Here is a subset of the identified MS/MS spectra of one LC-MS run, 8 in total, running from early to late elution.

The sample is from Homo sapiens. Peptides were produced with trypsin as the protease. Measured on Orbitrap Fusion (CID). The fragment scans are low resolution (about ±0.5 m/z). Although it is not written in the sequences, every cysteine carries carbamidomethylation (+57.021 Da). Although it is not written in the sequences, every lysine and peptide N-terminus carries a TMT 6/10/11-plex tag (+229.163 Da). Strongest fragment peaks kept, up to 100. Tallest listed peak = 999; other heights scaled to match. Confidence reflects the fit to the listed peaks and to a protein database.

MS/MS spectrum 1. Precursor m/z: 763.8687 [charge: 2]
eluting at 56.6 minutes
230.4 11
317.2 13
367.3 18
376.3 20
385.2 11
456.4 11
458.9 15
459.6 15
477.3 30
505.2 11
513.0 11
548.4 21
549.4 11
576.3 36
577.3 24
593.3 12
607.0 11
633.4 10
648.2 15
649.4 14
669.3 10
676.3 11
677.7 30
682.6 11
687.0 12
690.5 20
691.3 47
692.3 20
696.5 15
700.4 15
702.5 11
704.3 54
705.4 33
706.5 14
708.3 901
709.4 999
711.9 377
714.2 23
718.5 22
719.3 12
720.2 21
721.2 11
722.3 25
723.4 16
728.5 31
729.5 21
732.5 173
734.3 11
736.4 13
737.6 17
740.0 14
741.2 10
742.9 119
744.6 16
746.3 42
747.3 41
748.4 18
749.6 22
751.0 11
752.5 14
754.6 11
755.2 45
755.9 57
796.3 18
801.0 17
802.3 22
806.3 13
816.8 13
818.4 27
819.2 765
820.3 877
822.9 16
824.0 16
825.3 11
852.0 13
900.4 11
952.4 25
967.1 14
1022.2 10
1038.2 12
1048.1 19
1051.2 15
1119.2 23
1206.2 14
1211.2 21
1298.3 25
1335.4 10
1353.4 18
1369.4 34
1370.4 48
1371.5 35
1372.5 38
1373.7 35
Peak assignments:
| m/z | ion |
|---|---|
| 477.3 | b(2) |
| 548.4 | a(3) |
| 576.3 | b(3) |
| 691.3 | y(6)-NH3 |
| 692.3 | y(6)-NH3 iso1 |
| 704.3 | b(4) |
| 708.3 | y(6) |
| 802.3 | b(5)-NH3 |
| 819.2 | b(5) |
Best hit: SCVQDPMASFR
Chance of being right: 99%
Calculated mass: 1525.7220 Da
Organism: Homo sapiens
Order not fixed by the main ion series: S1-C2, P6-R11

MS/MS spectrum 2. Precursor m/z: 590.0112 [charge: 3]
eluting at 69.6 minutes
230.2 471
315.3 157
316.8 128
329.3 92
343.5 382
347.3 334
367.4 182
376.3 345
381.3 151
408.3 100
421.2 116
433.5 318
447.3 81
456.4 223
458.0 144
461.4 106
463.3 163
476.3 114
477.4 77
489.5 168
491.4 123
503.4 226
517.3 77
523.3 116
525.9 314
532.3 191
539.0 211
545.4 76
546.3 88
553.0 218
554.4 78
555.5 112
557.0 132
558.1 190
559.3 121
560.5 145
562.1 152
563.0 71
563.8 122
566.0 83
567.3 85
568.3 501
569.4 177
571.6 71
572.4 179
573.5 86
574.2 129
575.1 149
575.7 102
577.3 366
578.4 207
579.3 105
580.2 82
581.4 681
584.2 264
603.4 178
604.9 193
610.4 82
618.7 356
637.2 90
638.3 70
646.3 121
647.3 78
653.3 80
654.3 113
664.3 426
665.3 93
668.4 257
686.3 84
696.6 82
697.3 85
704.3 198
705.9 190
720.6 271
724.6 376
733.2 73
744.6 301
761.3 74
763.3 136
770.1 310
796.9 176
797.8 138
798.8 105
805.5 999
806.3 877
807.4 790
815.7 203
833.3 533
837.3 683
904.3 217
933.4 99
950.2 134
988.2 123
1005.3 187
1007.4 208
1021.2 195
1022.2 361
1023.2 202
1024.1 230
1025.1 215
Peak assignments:
| m/z | ion |
|---|---|
| 316.8 | b(3)++ |
| 329.3 | b(1) |
| 376.3 | y(1) |
| 381.3 | b(4)++ |
| 463.3 | y(2) |
| 476.3 | b(2) |
| 503.4 | b(6)++ |
| 553.0 | b(7)++ |
| 577.3 | y(3) |
| 584.2 | precursor-H2O+++ |
| 653.3 | b(9)++ |
| 664.3 | y(4) |
| 665.3 | y(4) iso1 |
| 720.6 | y(10)++ |
| 761.3 | b(4) |
| 763.3 | y(5) |
Best hit: VFREPFVSNSK
Chance of being right: 99%
Calculated mass: 1767.0085 Da
Organism: Homo sapiens
Order not fixed by the main ion series: P5-F6

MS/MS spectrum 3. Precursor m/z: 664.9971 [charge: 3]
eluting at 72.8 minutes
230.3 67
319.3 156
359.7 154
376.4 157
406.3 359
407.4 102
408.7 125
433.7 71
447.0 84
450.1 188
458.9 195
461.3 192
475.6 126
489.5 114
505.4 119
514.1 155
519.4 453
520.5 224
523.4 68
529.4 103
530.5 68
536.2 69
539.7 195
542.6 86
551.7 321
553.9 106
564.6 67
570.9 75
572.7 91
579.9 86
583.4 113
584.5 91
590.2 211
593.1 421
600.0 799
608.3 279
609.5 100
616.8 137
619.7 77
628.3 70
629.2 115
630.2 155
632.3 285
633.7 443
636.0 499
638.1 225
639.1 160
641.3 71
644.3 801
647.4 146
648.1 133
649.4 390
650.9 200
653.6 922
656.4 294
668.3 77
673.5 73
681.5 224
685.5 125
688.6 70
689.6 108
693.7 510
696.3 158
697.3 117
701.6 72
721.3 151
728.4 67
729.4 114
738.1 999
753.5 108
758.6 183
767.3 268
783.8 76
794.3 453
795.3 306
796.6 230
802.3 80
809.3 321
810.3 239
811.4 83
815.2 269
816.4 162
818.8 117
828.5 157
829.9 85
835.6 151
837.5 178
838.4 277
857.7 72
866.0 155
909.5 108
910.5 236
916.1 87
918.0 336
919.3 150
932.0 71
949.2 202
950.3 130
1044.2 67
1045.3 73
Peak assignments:
| m/z | ion |
|---|---|
| 447.0 | y(8)++ |
| 461.3 | y(4) |
| 505.4 | b(2) |
| 551.7 | b(7)++ |
| 570.9 | b(8)-H2O++ |
| 579.9 | b(8)++ |
| 590.2 | y(5)-H2O or y(11)++ |
| 608.3 | y(5) |
| 668.3 | b(3) |
| 693.7 | b(10)++ |
| 721.3 | y(6) |
Best hit: QFYFTQGGNLM[Oxidation]SQAR
Chance of being right: 90%
Calculated mass: 1991.9726 Da
Organism: Homo sapiens
Order not fixed by the main ion series: Q1-F2, F4-G7, S12-R15

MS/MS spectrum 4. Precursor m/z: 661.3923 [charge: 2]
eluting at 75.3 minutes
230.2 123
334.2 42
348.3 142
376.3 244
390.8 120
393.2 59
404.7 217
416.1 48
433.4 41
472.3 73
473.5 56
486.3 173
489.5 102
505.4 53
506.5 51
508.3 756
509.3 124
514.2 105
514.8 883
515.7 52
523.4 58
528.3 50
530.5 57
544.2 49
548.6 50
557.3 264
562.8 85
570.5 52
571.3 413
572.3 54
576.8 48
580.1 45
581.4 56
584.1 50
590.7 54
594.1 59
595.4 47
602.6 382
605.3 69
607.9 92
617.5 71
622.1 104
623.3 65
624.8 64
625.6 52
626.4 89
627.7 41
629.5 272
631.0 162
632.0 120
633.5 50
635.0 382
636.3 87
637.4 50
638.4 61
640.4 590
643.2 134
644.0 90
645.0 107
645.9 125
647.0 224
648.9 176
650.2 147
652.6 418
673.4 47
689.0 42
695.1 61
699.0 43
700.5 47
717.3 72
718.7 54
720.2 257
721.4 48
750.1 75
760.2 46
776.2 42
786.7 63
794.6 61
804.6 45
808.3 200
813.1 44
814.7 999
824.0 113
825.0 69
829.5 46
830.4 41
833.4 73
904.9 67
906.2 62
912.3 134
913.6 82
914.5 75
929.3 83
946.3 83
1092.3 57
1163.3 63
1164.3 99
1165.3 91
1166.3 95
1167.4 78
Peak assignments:
| m/z | ion |
|---|---|
| 376.3 | y(1) |
| 393.2 | b(1) |
| 489.5 | y(2) |
| 508.3 | b(2) |
| 509.3 | b(2) iso1 |
| 602.6 | y(3) |
| 605.3 | b(3) |
| 652.6 | precursor-H2O++ |
| 700.5 | y(4)-NH3 |
| 720.2 | b(4) |
| 721.4 | b(4) iso1 |
| 814.7 | y(5) |
| 833.4 | b(5) |
Best hit: YDPDILK
Chance of being right: 98%
Calculated mass: 1320.7695 Da
Organism: Homo sapiens
Order not fixed by the main ion series: none

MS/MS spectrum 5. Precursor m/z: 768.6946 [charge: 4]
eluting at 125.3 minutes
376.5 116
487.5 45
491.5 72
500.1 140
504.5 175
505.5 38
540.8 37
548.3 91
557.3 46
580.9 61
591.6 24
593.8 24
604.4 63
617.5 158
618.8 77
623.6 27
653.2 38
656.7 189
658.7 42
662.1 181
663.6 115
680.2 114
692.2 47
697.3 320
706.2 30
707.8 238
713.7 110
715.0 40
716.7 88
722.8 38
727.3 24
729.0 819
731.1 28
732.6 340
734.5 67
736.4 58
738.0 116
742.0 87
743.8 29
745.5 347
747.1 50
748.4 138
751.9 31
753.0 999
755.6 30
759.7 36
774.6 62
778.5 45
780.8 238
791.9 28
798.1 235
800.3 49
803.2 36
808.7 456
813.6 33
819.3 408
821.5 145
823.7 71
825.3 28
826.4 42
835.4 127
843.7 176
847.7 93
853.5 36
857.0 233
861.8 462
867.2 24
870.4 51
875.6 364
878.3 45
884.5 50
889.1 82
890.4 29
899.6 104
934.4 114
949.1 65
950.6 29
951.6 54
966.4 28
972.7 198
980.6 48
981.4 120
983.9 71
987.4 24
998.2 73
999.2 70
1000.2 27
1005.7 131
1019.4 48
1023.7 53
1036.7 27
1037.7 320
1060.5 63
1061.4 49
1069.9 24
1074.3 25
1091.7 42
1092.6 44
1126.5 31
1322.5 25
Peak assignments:
| m/z | ion |
|---|---|
| 376.5 | y(1) |
| 491.5 | b(2) |
| 500.1 | y(6)++ |
| 504.5 | y(2) |
| 505.5 | y(2) iso1 |
| 604.4 | b(3) |
| 617.5 | y(3) |
| 662.1 | y(9)++ |
| 732.6 | y(4) |
| 738.0 | b(16)+++ |
| 808.7 | y(12)++ |
| 819.3 | b(18)+++ |
| 843.7 | y(5)-H2O |
| 857.0 | b(19)+++ |
| 861.8 | y(5) |
| 875.6 | b(12)++ |
| 981.4 | b(14)++ |
| 987.4 | y(13)++ |
| 1037.7 | b(15)++ |
Best hit: NM[Oxidation]LPSTPLKPPVPNLHEDIQK
Chance of being right: 99%
Calculated mass: 3070.7458 Da
Organism: Homo sapiens
Order not fixed by the main ion series: N1-M2, P4-L8, P10-V12, P13-N14

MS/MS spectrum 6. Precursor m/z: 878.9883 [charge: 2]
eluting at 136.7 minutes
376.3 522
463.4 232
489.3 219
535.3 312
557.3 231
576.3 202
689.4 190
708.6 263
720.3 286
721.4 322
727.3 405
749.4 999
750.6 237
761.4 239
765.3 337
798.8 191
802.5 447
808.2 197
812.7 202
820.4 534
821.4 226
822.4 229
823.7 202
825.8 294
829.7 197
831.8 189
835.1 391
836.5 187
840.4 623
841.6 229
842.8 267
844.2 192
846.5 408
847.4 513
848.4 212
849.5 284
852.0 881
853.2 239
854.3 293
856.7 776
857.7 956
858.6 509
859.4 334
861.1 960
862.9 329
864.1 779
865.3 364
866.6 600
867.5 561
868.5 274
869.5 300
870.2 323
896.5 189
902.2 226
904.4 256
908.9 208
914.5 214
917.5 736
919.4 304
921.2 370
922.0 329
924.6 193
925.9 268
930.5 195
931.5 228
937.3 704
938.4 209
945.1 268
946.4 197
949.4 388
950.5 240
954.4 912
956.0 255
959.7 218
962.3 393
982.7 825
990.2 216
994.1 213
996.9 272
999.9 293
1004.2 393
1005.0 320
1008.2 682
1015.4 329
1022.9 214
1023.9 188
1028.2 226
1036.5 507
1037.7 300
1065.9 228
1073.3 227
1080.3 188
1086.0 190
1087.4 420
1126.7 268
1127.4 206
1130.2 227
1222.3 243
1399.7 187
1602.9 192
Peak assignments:
| m/z | ion |
|---|---|
| 376.3 | y(1) |
| 489.3 | y(2) |
| 535.3 | b(3) |
| 721.4 | b(4) |
| 749.4 | y(4) |
| 750.6 | y(4) iso1 |
| 808.2 | b(5) |
| 820.4 | y(5) |
| 821.4 | y(5) iso1 |
| 870.2 | precursor-H2O++ |
| 931.5 | y(6)-H2O |
| 937.3 | b(6) |
| 938.4 | b(6) iso1 |
| 949.4 | y(6) |
| 950.5 | y(6) iso1 |
| 1008.2 | b(7) |
| 1036.5 | y(7) |
| 1087.4 | b(8)-H2O |
Best hit: SAFWSEAPYLK
Chance of being right: 99%
Calculated mass: 1755.9602 Da
Organism: Homo sapiens
Order not fixed by the main ion series: S1-F3, P8-Y9

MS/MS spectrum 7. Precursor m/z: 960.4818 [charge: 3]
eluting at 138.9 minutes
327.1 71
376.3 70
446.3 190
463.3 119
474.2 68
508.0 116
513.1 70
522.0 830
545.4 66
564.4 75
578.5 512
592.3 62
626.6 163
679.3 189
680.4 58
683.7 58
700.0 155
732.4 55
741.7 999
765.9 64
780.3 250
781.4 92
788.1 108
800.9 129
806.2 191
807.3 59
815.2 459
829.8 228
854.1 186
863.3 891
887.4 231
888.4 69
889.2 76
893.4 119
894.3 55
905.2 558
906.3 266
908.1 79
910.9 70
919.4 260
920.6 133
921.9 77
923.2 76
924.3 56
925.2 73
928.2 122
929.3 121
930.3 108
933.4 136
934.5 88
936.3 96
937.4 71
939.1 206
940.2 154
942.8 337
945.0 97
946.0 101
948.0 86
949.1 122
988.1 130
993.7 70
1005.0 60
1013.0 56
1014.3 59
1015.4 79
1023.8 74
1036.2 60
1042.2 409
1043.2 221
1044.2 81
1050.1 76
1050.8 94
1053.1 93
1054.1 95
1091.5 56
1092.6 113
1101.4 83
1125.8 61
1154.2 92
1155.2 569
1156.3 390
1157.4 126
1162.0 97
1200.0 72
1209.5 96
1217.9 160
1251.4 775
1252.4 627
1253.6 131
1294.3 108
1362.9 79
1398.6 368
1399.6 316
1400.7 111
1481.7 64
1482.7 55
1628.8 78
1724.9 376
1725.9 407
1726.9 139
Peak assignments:
| m/z | ion |
|---|---|
| 376.3 | y(1) |
| 446.3 | b(2) or y(2)-NH3 |
| 463.3 | y(2) |
| 522.0 | b(7)++ |
| 545.4 | b(3) |
| 578.5 | b(8)++ |
| 592.3 | y(3) |
| 626.6 | b(9)++ or y(9)++ |
| 679.3 | y(4) |
| 680.4 | y(4) iso1 |
| 683.7 | b(10)++ |
| 700.0 | y(10)++ |
| 741.7 | b(11)++ |
| 780.3 | y(5) |
| 781.4 | y(5) iso1 |
| 806.2 | b(5) |
| 807.3 | b(5) iso1 |
| 815.2 | b(12)++ |
| 863.3 | b(13)++ or y(13)++ |
| 887.4 | b(6)-H2O |
| 888.4 | b(6)-H2O iso1 |
| 893.4 | y(6) |
| 894.3 | y(6) iso1 |
| 905.2 | b(6) |
| 906.3 | b(6) iso1 |
| 919.4 | y(14)++ |
| 988.1 | y(15)++ |
| 993.7 | b(15)++ |
| 1042.2 | b(7) |
| 1043.2 | b(7) iso1 |
| 1050.8 | b(16)++ |
| 1101.4 | b(17)++ |
| 1155.2 | b(8) |
| 1156.3 | b(8) iso1 |
| 1200.0 | b(19)-H2O++ |
| 1217.9 | y(19)++ |
| 1251.4 | y(9) |
| 1398.6 | y(10) |
| 1399.6 | y(10) iso1 |
| 1481.7 | b(11) |
| 1482.7 | b(11) iso1 |
| 1628.8 | b(12) |
| 1724.9 | y(13) |
| 1725.9 | y(13) iso1 |
Best hit: TDVCTVHLPNDFPTCLTSESK
Chance of being right: 99%
Calculated mass: 2878.4247 Da
Organism: Homo sapiens
Order not fixed by the main ion series: T1-D2, C4-T5, P9-N10, P13-C15

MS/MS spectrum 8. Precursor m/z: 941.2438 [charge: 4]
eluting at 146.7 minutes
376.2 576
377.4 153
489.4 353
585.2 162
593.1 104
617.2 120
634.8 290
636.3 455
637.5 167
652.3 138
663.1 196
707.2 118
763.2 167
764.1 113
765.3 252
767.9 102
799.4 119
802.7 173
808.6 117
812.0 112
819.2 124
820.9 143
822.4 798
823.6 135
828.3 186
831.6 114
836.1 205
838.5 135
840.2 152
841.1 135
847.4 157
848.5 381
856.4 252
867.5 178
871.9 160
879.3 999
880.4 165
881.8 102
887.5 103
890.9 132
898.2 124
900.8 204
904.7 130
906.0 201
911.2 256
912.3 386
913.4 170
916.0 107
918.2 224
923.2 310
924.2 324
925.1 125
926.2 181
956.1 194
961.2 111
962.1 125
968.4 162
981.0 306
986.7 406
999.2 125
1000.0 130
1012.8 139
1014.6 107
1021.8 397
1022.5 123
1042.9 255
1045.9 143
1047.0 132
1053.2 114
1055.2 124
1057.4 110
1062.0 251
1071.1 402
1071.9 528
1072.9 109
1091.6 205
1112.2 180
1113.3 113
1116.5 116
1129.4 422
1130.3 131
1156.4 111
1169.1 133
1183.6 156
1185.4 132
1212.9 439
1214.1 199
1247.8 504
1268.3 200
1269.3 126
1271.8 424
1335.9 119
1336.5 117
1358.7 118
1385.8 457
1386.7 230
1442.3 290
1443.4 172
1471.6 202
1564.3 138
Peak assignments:
| m/z | ion |
|---|---|
| 376.2 | y(1) |
| 489.4 | y(2) |
| 636.3 | y(3) |
| 637.5 | y(3) iso1 |
| 652.3 | b(3) |
| 765.3 | y(4) |
| 822.4 | y(5) |
| 823.6 | y(5) iso1 |
| 840.2 | b(5) |
| 879.3 | y(6) |
| 880.4 | y(6) iso1 |
| 968.4 | b(7) |
| 986.7 | b(17)++ |
| 1021.8 | b(18)++ |
| 1071.9 | b(19)++ |
| 1091.6 | y(8) |
| 1183.6 | y(20)++ |
| 1212.9 | b(22)-H2O++ |
| 1247.8 | y(21)++ |
| 1271.8 | b(23)++ |
| 1385.8 | b(25)++ |
| 1442.3 | b(26)++ |
Best hit: M[Oxidation]FQSTAGSGGVQEDALM[Oxidation]AVSTLVEVLGGEFLK
Chance of being right: 99%
Calculated mass: 3760.9309 Da
Organism: Homo sapiens
Order not fixed by the main ion series: M1-Q3, S4-T5, A6-G7, S8-V11, E13-M17, S20-V23